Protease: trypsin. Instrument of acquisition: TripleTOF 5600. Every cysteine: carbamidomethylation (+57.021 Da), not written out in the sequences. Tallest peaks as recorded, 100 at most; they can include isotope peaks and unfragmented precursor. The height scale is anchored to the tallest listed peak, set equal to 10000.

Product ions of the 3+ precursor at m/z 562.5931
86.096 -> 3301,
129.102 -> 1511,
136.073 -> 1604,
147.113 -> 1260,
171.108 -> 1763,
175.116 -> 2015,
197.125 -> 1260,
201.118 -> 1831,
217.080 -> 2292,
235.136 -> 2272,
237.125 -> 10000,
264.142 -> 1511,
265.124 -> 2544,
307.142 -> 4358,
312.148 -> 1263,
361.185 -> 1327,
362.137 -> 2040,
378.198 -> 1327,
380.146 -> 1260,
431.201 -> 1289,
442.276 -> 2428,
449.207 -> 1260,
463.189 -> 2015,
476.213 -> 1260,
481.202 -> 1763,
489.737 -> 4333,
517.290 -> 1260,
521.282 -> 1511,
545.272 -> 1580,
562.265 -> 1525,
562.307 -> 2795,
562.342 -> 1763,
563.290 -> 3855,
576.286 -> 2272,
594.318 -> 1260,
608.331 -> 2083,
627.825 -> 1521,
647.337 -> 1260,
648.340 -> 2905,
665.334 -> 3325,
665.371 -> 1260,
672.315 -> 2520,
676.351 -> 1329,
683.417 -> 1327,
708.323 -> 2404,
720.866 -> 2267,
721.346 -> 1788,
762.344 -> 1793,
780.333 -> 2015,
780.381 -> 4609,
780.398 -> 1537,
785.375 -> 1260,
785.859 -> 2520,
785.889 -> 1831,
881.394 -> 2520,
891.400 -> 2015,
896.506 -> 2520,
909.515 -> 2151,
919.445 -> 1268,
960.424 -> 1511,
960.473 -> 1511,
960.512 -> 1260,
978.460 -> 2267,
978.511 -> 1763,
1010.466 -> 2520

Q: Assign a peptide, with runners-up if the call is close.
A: TYDTINPTDGSTICK [probable]

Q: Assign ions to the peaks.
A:
147.113	y1
307.142	y2
521.282	y4
665.334	y6
881.394	y8
978.460	y9
489.737	y9(2+)
265.124	b2
380.146	b3
481.202	b4
708.323	b6
129.102	y1-18
762.344	y7-18
362.137	b3-18
463.189	b4-18
237.125	a2
86.096	imm. L/I
136.073	imm. Y

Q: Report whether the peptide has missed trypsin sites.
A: None present.